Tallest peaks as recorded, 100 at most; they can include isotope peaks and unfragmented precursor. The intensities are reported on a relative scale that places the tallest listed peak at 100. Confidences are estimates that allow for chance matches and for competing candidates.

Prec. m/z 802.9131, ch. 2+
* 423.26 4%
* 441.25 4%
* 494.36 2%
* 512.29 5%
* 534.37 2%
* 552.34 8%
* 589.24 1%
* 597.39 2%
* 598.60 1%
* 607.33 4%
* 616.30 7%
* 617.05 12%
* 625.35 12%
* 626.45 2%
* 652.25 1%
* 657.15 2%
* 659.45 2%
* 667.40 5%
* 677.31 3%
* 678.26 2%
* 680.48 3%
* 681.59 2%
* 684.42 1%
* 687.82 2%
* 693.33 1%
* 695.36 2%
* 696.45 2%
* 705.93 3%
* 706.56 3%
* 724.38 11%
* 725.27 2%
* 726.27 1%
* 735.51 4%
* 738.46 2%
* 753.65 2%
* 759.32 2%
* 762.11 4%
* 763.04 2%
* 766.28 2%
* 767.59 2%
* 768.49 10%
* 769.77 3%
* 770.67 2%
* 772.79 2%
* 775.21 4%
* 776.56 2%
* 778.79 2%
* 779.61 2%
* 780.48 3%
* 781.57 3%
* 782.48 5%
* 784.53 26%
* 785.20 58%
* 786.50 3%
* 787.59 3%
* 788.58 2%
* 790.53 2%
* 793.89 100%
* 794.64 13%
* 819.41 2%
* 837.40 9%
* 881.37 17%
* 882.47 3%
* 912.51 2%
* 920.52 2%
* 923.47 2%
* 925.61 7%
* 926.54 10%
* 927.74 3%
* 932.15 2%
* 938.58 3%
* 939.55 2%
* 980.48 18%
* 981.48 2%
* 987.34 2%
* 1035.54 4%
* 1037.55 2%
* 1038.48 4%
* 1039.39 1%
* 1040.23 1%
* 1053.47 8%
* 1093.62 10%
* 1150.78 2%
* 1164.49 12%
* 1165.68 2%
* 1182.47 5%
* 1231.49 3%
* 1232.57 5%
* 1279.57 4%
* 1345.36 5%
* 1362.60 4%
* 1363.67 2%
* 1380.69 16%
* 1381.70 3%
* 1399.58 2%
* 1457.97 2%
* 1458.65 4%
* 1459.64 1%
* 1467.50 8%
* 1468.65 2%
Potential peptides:
1) HSTDAIVLTDEYLK, 99%
Modifications: none; Calculated monoisotopic mass: 1603.8094 Da; Mass error: +1.4 ppm; Share of listed intensity explained: 50%; Backbone bonds with an ion: 10 of 13; Precursor neutral mass: 1603.812 Da
Marked peaks: [(552.34, "y4"), (667.40, "y5"), (768.49, "y6"), (881.37, "y7"), (980.48, "y8"), (1093.62, "y9"), (1279.57, "y11"), (1380.69, "y12"), (512.29, "b5"), (625.35, "b6"), (724.38, "b7"), (837.40, "b8"), (938.58, "b9"), (1053.47, "b10"), (1182.47, "b11"), (1458.65, "b13"), (1362.60, "y12-H2O"), (607.33, "b6-H2O"), (819.41, "b8-H2O"), (1035.54, "b10-H2O"), (597.39, "a6"), (1164.49, "y10 or b11-H2O"), (793.89, "p-H2O^2"), (626.45, "b6 isotope"), (725.27, "b7 isotope"), (882.47, "y7 isotope"), (939.55, "b9 isotope"), (981.48, "y8 isotope"), (1381.70, "y12 isotope"), (1459.64, "b13 isotope")]

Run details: The study's record names Bathymodiolus thermophilus and Bathymodiolus azoricus. Sample conditions: material: gill tissue. Enzyme used for proteolysis: trypsin. Fragment m/z values are accurate only to about 0.5.